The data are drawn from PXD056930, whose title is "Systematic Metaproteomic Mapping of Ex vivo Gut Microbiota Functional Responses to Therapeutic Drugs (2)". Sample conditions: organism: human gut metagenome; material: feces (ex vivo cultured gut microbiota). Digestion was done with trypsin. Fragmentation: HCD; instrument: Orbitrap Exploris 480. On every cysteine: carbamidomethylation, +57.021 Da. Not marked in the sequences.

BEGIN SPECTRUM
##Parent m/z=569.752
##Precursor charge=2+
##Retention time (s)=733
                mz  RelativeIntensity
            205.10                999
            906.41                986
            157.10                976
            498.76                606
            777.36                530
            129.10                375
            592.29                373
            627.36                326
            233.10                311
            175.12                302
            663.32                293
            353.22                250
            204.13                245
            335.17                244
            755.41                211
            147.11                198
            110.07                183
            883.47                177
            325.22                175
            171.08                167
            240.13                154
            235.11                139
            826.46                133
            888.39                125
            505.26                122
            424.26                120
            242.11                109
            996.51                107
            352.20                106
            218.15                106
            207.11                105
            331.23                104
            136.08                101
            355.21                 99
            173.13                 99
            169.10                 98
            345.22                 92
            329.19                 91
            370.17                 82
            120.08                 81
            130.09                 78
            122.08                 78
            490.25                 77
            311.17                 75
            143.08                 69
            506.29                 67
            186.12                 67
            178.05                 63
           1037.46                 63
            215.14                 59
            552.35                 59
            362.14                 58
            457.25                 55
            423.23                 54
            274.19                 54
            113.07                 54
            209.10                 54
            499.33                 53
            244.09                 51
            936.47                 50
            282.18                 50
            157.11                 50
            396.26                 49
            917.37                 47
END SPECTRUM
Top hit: TMENASCAVR (very high, 99%)
Formula: C43H75N15O17S2
Calculated mass: 1137.4907 Da
Share of listed intensity explained: 37%
Measured neutral mass: 1137.489 Da
Stretches of unproven order: none
Matched peaks: 175.12 (y1+), 205.10 (a2+), 233.10 (b2+), 274.19 (y2+), 345.22 (y3+), 362.14 (b3+), 505.26 (y4+), 592.29 (y5+), 663.32 (y6+), 777.36 (y7+), 888.39 (y8-H2O+), 906.41 (y8+), 1037.46 (y9+)